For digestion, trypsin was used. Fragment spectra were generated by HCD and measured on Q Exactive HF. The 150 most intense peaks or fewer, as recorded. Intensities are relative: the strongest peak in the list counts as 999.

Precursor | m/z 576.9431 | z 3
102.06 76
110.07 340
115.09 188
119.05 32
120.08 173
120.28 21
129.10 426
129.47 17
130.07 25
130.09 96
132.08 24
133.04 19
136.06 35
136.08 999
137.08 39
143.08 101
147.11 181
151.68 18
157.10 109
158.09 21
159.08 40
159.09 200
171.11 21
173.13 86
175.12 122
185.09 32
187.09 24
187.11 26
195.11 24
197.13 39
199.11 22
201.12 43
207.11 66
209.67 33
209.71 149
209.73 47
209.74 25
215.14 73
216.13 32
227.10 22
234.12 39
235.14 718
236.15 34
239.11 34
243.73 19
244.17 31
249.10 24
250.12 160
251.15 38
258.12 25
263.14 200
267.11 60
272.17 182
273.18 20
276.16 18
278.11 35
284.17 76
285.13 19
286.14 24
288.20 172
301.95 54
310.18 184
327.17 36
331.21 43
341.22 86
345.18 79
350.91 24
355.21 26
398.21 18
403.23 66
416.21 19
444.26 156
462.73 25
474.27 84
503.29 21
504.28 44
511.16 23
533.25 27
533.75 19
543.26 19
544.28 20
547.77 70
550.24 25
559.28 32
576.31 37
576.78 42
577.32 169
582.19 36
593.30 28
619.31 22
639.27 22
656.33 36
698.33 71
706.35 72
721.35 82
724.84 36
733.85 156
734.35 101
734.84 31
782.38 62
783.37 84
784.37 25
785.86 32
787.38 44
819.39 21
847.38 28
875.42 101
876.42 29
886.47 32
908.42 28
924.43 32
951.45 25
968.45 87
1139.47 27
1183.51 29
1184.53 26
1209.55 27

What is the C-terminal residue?
The residue is lysine (K).

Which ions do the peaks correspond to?
m/z 147.11: y1
m/z 284.17: y2
m/z 355.21: y3
m/z 656.33: y6
m/z 787.38: y7
m/z 924.43: y8
m/z 462.73: y8 2+
m/z 547.77: y10 2+
m/z 1209.55: y11
m/z 698.33: y12 2+
m/z 733.85: y13 2+
m/z 783.37: y14 2+
m/z 263.14: b2
m/z 129.10: y1-H2O
m/z 130.09: y1-NH3
m/z 724.84: y13-H2O 2+
m/z 235.14: a2
m/z 115.09: int AA-CO
m/z 143.08: int AA
m/z 171.11: int VA
m/z 251.15: int LH
m/z 258.12: int AW
m/z 286.14: int DGL
m/z 102.06: immonium E
m/z 110.07: immonium H
m/z 136.08: immonium Y
m/z 159.09: immonium W
m/z 137.08: immonium Y M+1
m/z 236.15: a2 M+1
m/z 734.35: y13 2+ M+1
m/z 734.84: y13 2+ M+2

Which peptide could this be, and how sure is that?
YVAWDGLHMTEAAHK
P(correct): 99%
Other candidates: none close

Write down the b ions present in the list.
b2.